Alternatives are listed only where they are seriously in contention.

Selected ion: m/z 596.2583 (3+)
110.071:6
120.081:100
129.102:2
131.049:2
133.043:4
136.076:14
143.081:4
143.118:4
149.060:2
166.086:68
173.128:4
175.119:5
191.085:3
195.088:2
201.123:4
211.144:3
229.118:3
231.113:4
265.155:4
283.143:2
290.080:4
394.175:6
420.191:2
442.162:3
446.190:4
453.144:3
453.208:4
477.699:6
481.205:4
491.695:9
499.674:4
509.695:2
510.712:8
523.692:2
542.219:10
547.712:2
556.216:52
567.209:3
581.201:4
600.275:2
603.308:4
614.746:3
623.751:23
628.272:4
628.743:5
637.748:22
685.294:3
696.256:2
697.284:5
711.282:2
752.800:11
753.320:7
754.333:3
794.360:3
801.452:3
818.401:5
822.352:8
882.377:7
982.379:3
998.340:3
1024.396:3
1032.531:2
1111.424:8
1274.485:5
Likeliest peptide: IDDHFGHC[Carbamidomethyl]EYFTVF (99%)
Mods: carbamidomethylation on C8
Elemental formula: C83H107N19O24S
Precursor mass error: +4.1 ppm
Bonds covered: 11 of 13
Termini: one end was not made by the enzyme
Annotation: F immonium 120.081, y1 166.086, b9^2 556.216, b10^2 637.748, Y immonium 136.076, b12-H2O^2 752.800, b8^2 491.695, b7 822.352, b9 1111.424, H immonium 110.071, b10-H2O^2 628.743, b10 1274.485, a2 201.123, int C[Carbamidomethyl]E 290.080, b4 481.205, b5 628.272, a4 453.208, y2 265.155, C(cam) immonium 133.043, b8 982.379, int C[Carbamidomethyl]EY 453.144, b2 229.118, b6 685.294, a7 794.360, int GH 195.088, b11^2 711.282, a5 600.275

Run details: Proteolysis: trypsin. The mass spectrometer used was Orbitrap Exploris 480, with HCD as the fragmentation method.